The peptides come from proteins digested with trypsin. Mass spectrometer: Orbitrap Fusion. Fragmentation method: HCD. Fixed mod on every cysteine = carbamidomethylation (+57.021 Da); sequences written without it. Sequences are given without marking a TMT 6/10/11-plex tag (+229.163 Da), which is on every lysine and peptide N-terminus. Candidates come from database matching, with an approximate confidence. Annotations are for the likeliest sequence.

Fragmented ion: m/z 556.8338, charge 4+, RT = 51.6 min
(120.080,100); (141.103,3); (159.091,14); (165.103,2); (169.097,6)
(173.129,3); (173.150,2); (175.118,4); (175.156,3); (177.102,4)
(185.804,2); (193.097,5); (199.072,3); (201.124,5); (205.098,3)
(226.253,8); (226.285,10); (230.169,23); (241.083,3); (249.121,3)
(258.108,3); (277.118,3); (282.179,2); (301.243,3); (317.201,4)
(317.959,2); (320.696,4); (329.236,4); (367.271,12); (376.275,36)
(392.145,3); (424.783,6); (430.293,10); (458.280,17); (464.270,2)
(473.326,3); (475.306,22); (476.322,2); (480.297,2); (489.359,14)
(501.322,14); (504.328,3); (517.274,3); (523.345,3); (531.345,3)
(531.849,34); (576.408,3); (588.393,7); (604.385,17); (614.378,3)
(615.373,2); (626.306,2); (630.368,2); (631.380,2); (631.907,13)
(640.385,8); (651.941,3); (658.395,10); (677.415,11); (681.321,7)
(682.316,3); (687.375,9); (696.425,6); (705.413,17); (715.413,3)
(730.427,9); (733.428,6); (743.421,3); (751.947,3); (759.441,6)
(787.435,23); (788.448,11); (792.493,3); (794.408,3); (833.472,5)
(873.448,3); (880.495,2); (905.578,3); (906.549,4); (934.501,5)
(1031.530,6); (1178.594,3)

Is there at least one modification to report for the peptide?
Nope.

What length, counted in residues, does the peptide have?
Number of residues: 14.

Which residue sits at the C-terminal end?
K = lysine.

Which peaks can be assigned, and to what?
ion	m/z
imm F	120.080
int(SI-CO)	173.129
int(GF-CO)	177.102
int(SI)	201.124
int(GF)	205.098
intact tag	230.169
int(QE)	258.108
b1	317.201
y2(2+)	367.271
y1	376.275
y3(2+)	424.783
a3	473.326
y4(2+)	475.306
b3	501.322
y5(2+)	531.849
y6(2+)	588.393
y7(2+)	631.907
a5	677.415
y8(2+)	696.425
b5	705.413
y9-NH3(2+)	751.947
b6	833.472
b8-H2O	1031.530

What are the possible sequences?
SLAGFQESILTDKK (prob. 99%)